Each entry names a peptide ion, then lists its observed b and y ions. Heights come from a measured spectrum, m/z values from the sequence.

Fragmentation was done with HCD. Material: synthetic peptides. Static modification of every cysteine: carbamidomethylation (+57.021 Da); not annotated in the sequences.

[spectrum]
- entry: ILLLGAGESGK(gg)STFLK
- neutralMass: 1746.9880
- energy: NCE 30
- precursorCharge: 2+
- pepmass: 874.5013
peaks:
147.1128 Th, 7 = y1
227.1754 Th, 100 = b2
260.1969 Th, 8 = y2
340.2595 Th, 62 = b3
407.2653 Th, 4 = y3
453.3435 Th, 4 = b4
508.3130 Th, 4 = y4
510.3650 Th, 3 = b5
581.4021 Th, 2 = b6
584.3038 Th, 4 = y10^2+
595.3450 Th, 13 = y5
619.8224 Th, 3 = y11^2+
648.3331 Th, 13 = y12^2+
704.8752 Th, 23 = y13^2+
761.4172 Th, 16 = y14^2+
767.4662 Th, 3 = b8
817.9592 Th, 5 = y15^2+
837.4828 Th, 3 = y6
894.5043 Th, 14 = y7
981.5364 Th, 26 = y8
1110.5790 Th, 9 = y9
1167.6005 Th, 44 = y10
1238.6376 Th, 18 = y11
1295.6591 Th, 64 = y12
1408.7430 Th, 19 = y13
1521.8271 Th, 6 = y14

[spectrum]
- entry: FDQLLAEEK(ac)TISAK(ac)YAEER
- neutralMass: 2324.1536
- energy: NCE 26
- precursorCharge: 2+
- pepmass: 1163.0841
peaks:
304.1616 Th, 7 = y2
391.1612 Th, 37 = b3
433.2041 Th, 16 = y3
504.2412 Th, 60 = y4
617.3293 Th, 21 = b5
667.3046 Th, 43 = y5
688.3665 Th, 18 = b6
817.4091 Th, 10 = b7
837.4101 Th, 34 = y6
908.4472 Th, 32 = y7
946.4517 Th, 6 = b8
995.4792 Th, 100 = y8
1108.5634 Th, 50 = y9
1116.5571 Th, 10 = b9
1209.6110 Th, 56 = y10
1379.7166 Th, 43 = y11
1508.7592 Th, 37 = y12
1637.8018 Th, 59 = y13
1708.8389 Th, 56 = y14
1821.9229 Th, 7 = y15

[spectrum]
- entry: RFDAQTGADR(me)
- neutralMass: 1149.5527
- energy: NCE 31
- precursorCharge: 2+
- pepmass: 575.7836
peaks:
189.1346 Th, 100 = y1
304.1768 Th, 6 = b2
375.1987 Th, 1 = y3
419.2037 Th, 70 = b3
432.2201 Th, 5 = y4
490.2408 Th, 5 = b4
533.2678 Th, 7 = y5
618.2994 Th, 10 = b5
661.3264 Th, 5 = y6
719.3471 Th, 6 = b6
732.3635 Th, 70 = y7
776.3686 Th, 5 = b7
847.3904 Th, 26 = y8
962.4326 Th, 88 = b9
994.4589 Th, 20 = y9

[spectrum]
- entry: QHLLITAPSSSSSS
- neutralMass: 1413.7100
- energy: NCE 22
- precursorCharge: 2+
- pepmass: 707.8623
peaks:
106.0499 Th, 1 = y1
193.0819 Th, 18 = y2
266.1248 Th, 2 = b2
280.1139 Th, 8 = y3
367.1460 Th, 7 = y4
379.2088 Th, 6 = b3
454.1780 Th, 7 = y5
481.2769 Th, 4 = b9^2+
492.2929 Th, 11 = b4
524.7929 Th, 2 = b10^2+
541.2100 Th, 2 = y6
568.3090 Th, 6 = b11^2+
605.3770 Th, 29 = b5
611.8250 Th, 8 = b12^2+
638.2628 Th, 100 = y7
655.3409 Th, 15 = b13^2+
706.4246 Th, 18 = b6
709.2999 Th, 21 = y8
777.4617 Th, 57 = b7
810.3476 Th, 18 = y9
874.5145 Th, 2 = b8
923.4316 Th, 5 = y10
961.5466 Th, 6 = b9
1048.5786 Th, 6 = b10
1135.6106 Th, 7 = b11
1222.6426 Th, 6 = b12

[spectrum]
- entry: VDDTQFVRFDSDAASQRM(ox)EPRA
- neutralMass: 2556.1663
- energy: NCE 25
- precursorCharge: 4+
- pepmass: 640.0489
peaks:
215.1026 Th, 19 = b2
330.1296 Th, 5 = b3
343.2088 Th, 6 = y3
431.1772 Th, 3 = b4
566.7800 Th, 6 = y10^2+
584.9409 Th, 10 = y15^3+
612.2882 Th, 1 = b10^2+
617.9637 Th, 9 = y16^3+
624.2935 Th, 4 = y11^2+
666.9865 Th, 20 = y17^3+
667.8095 Th, 6 = y12^2+
706.3043 Th, 1 = b6
709.6727 Th, 18 = y18^3+
725.3230 Th, 1 = y13^2+
743.3553 Th, 20 = y19^3+
781.6976 Th, 87 = y20^3+
798.8572 Th, 1 = y14^2+
820.0399 Th, 100 = y21^3+

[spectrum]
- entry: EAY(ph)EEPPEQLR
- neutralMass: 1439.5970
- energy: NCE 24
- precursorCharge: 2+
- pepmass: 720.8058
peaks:
175.1190 Th, 3 = y1
288.2030 Th, 1 = y2
370.2085 Th, 9 = y6^2+
416.2616 Th, 3 = y3
444.1166 Th, 2 = b3
573.1592 Th, 5 = b4
642.3569 Th, 10 = y5
656.2845 Th, 5 = y10^2+
702.2018 Th, 13 = b5
739.4097 Th, 100 = y6
868.4523 Th, 9 = y7
997.4949 Th, 7 = y8
1240.5245 Th, 3 = y9